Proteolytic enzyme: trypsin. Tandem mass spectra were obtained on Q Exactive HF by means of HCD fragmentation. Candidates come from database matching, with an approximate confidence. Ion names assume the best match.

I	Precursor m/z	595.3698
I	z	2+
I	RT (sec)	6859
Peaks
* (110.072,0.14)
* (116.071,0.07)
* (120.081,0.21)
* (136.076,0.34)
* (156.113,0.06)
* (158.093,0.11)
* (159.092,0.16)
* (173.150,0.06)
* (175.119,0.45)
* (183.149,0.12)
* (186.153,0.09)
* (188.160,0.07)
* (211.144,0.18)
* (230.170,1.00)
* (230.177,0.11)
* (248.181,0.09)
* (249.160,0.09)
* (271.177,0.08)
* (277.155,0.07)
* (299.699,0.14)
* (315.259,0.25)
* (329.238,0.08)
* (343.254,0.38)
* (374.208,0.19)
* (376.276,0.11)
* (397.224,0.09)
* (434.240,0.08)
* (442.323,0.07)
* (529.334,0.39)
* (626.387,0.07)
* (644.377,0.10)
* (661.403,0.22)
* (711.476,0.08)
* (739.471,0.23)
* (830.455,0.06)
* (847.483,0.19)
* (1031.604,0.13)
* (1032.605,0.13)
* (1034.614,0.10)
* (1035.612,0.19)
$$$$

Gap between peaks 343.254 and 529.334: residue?
The spacing comes out at 186.080. That corresponds to tryptophan (W), residue mass 186.079.

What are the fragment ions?
y1 +R: 175.119
y5: 661.403
y6 +W: 847.483
b1 +(+229.16)-I: 343.254
b2 +W: 529.334
b3 +P: 626.387
b4 +L: 739.471
y1-NH3: 158.093
y2-NH3: 271.177
y3-NH3: 434.240
y5-NH3: 644.377
y6-NH3: 830.455
a1: 315.259
a4: 711.476
internal-PL-CO: 183.149
internal-PL: 211.144
internal-LY-CO: 249.160
internal-LY: 277.155
internal-PLY: 374.208
internal-WPL: 397.224
immonium Y: 136.076
immonium W: 159.092
cleaved tag: 230.170

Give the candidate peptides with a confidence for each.
(+229.16)-IWPLYLR
Confidence in the match: 0.99

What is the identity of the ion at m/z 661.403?
Assignment for m/z 661.403: y5, i.e. the last 5 residues (PLYLR), charge 1+.

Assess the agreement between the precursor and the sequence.
Using the theoretical m/z of 595.3684, one obtains an error of +2.4 ppm.

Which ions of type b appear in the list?
b1, b2, b3 and b4.